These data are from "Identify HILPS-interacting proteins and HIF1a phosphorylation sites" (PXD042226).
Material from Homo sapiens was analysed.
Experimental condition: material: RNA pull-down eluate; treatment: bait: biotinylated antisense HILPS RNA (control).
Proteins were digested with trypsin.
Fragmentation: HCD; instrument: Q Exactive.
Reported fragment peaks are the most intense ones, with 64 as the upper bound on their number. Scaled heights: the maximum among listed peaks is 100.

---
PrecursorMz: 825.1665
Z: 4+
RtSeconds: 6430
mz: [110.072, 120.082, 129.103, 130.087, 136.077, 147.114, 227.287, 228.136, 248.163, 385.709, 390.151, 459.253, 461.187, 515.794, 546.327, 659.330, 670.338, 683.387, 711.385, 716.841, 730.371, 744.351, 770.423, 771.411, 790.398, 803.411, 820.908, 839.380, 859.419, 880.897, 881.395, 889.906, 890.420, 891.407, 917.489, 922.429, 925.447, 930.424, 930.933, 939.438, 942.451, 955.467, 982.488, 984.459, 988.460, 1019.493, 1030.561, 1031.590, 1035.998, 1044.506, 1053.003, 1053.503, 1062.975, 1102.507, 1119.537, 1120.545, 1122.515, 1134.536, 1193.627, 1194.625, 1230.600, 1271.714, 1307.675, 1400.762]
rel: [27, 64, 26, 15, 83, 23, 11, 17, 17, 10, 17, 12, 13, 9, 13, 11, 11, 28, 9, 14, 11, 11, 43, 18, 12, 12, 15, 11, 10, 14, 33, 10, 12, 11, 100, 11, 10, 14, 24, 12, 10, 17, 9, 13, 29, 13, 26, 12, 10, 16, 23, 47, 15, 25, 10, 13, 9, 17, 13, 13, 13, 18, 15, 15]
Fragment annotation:
  110.072 immonium H
  120.082 immonium F
  129.103 y1-18
  130.087 y1-17
  136.077 immonium Y
  147.114 y1
  228.136 LN internal
  248.163 y2
  385.709 y7^2
  390.151 b3
  459.253 y8^2
  461.187 b4
  515.794 y9^2
  546.327 y5
  659.330 b11^2
  683.387 y6
  716.841 b12^2
  730.371 b6
  770.423 y7
  820.908 precursor-17^4
  839.380 b14^2
  859.419 b7
  880.897 b15-18^2
  881.395 b15-17^2
  889.906 b15^2
  917.489 y8
  930.424 b16-18^2
  930.933 b16-17^2
  939.438 b16^2
  982.488 y17-17^2
  984.459 b25^3
  988.460 b8
  1030.561 y9
  1044.506 b18-17^2
  1053.003 b18^2
  1053.503 b18^2 iso1
  1102.507 b9
  1134.536 b19^2
  1193.627 y10
  1194.625 y10 iso1
  1230.600 b10
  1307.675 y11
Proposed sequence: C[Pyro-carbamidomethyl]VFALREENKSDMNTVLNYIFSHAQVTK
Assignment confidence: 40%
Other possibilities: other (prob. 60%)
Precursor neutral mass: 3296.637 Da